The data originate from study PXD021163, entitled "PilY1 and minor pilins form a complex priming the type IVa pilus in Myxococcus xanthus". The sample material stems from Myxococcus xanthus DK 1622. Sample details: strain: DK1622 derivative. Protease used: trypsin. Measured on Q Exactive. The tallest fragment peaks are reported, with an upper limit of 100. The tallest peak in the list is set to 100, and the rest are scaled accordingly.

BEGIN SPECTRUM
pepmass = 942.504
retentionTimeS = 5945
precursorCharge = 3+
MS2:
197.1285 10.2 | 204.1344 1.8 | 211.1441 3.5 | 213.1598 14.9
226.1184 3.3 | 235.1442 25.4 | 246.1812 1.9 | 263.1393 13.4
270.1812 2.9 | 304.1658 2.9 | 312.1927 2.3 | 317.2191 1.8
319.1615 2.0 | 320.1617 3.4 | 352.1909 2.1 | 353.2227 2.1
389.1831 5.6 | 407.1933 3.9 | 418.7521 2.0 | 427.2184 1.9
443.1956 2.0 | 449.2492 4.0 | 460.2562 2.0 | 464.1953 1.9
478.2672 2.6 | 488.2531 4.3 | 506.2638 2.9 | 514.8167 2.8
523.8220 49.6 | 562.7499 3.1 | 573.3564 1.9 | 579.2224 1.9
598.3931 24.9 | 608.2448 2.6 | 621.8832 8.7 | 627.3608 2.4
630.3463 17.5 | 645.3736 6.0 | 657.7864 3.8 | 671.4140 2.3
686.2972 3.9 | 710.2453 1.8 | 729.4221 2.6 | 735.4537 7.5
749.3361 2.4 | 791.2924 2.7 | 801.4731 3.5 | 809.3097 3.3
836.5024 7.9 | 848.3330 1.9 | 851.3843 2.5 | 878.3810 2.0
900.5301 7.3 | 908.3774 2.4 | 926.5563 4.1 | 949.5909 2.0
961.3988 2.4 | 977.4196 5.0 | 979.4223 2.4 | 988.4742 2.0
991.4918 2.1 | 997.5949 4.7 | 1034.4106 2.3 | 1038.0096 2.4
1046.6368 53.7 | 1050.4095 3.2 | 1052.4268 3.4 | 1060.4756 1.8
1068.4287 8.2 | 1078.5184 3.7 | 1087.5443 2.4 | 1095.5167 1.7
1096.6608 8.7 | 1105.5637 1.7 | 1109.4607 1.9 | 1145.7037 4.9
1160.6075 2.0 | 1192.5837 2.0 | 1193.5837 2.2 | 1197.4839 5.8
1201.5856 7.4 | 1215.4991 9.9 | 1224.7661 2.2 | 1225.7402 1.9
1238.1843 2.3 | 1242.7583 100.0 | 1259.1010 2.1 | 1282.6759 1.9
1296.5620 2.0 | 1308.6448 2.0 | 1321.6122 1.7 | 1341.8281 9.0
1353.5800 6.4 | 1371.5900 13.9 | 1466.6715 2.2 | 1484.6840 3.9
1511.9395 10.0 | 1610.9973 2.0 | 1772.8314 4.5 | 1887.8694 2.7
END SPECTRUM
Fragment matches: 1242.7583 [y12] | 1046.6368 [y10] | 523.8220 [y10^2+] | 235.1442 [a2] | 598.3931 [y6] | 213.1598 [LV internal] | 1371.5900 [b13] | 263.1393 [b2] | 197.1285 [VP internal] | 1511.9395 [y15] | 1215.4991 [b11] | 1341.8281 [y13] | 621.8832 [y12^2+] | 1068.4287 [b10] | 836.5024 [y8] | 735.4537 [y7] | 1353.5800 [b13-H2O] | 645.3736 [PVPLTH internal] | 1197.4839 [b11-H2O] | 389.1831 [b4-H2O] | 1145.7037 [y11] | 488.2531 [b5-H2O] | 449.2492 [PLTH internal] | 1484.6840 [b14] | 407.1933 [b4] | 211.1441 [PL internal] | 320.1617 [b3] | 1050.4095 [b10-H2O] | 304.1658 [FVG internal] | 506.2638 [b5] | 270.1812 [VGL internal] | 514.8167 [y10-H2O^2+] | 478.2672 [a5] | 851.3843 [b8] | 312.1927 [PLT internal] | 671.4140 [y13^2+] | 1466.6715 [b14-H2O] | 949.5909 [y9] | 1296.5620 [b12-H2O] | 1610.9973 [y16] | 418.7521 [y8^2+] | 1225.7402 [y12-NH3] | 464.1953 [GC(cam)FV internal] | 573.3564 [y11^2+] | 246.1812 [y2] | 317.2191 [y3] | 1105.5637 [b21-H2O^2+]
Candidates:
- YVGSVTEDGC(cam)FVGLVPVPLTHPLAAVK [99%]
Modified residues: carbamidomethylation on C10 | Formula: C130H205N31O37S | Calculated mass: 2824.4833 Da | Matched intensity: 74% | Bonds covered: 19 of 26 | Source protein: Aspartate kinase/homoserine dehydrogenase (MXAN_2278, Q1DA24) | Location: 746-772 | Organism: Myxococcus xanthus | Stretches of unproven order: Y1-V2, T6-D8, G9-C10, P22-A24, V26-K27